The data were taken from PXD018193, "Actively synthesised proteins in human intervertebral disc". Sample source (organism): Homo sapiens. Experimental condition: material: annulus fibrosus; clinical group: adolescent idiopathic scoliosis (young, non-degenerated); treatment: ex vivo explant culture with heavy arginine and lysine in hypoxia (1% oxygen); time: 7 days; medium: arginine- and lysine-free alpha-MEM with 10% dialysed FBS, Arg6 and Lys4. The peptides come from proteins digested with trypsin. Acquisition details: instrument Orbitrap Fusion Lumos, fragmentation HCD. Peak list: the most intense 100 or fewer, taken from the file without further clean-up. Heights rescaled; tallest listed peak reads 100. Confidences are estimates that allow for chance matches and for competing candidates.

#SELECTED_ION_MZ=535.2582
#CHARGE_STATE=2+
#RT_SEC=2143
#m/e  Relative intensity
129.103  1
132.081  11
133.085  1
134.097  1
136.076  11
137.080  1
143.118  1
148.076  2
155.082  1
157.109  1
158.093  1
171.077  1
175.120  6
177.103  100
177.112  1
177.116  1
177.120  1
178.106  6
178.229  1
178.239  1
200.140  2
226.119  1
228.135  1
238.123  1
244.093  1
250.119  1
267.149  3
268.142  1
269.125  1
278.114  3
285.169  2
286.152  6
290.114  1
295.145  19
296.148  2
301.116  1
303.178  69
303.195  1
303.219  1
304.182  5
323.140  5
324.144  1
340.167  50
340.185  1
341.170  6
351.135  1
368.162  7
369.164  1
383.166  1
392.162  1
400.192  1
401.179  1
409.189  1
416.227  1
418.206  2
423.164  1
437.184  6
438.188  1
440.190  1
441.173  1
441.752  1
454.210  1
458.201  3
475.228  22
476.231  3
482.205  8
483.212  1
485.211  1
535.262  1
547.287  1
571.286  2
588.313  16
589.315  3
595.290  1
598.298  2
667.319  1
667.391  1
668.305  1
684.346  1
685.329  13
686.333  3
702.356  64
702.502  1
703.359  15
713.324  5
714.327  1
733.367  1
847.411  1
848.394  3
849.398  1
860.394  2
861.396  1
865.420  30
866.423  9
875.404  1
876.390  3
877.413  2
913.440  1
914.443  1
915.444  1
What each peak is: 136.076 -> immonium Y, 137.080 -> immonium Y iso1, 157.109 -> y1-H2O, 158.093 -> y1-NH3, 175.120 -> y1, 177.103 -> a1, 200.140 -> int(NI-CO), 228.135 -> int(NI), 244.093 -> int(DQ), 250.119 -> int(YN-CO), 278.114 -> int(YN), 285.169 -> y2-H2O, 286.152 -> y2-NH3, 301.116 -> int(GDQ), 303.178 -> y2, 304.182 -> y2 iso1, 340.167 -> a2, 341.170 -> a2 iso1, 368.162 -> b2, 369.164 -> b2 iso1, 400.192 -> y3-H2O, 401.179 -> y3-NH3, 418.206 -> y3, 454.210 -> a3, 458.201 -> y4-NH3, 475.228 -> y4, 476.231 -> y4 iso1, 482.205 -> b3, 483.212 -> b3 iso1, 535.262 -> precursor++, 571.286 -> y5-NH3, 588.313 -> y5, 589.315 -> y5 iso1, 595.290 -> b4, 684.346 -> y6-H2O, 685.329 -> y6-NH3, 686.333 -> y6-NH3 iso1, 702.356 -> y6, 703.359 -> y6 iso1, 847.411 -> y7-H2O, 848.394 -> y7-NH3, 849.398 -> y7-NH3 iso1, 865.420 -> y7, 866.423 -> y7 iso1
Call: [+57.0215]-FYNIGDQR, highly likely
Precursor error: +2.8 ppm
Protein: Target of Nesh-SH3 (ABI3BP, Q7Z7G0)
Location: 992-999
Neutral mass: 1068.502 Da